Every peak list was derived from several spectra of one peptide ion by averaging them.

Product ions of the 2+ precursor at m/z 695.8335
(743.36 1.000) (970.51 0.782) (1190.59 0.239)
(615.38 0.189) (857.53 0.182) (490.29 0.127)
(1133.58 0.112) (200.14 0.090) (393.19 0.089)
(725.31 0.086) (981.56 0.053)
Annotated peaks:
m/z 743.36: y6
m/z 970.51: y8 +NI
m/z 1133.58: y9 +Y
m/z 1190.59: y10 +G
m/z 725.31: y6-H2O
m/z 857.53: b8-NH3
m/z 393.19: a4
Candidate sequences:
#1 EAGYNIEPDQVR	0.90
Explained intensity: 84%
Protein match: Bifunctional aspartokinase/homoserine dehydrogenase 2 (metL, P00562)
Location: 683-694
Protein's organism: Escherichia coli

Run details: In terms of species, the sample is from Escherichia coli. How were the ions fragmented? By HCD. MS2 resolution: low (0.5 m/z tolerance).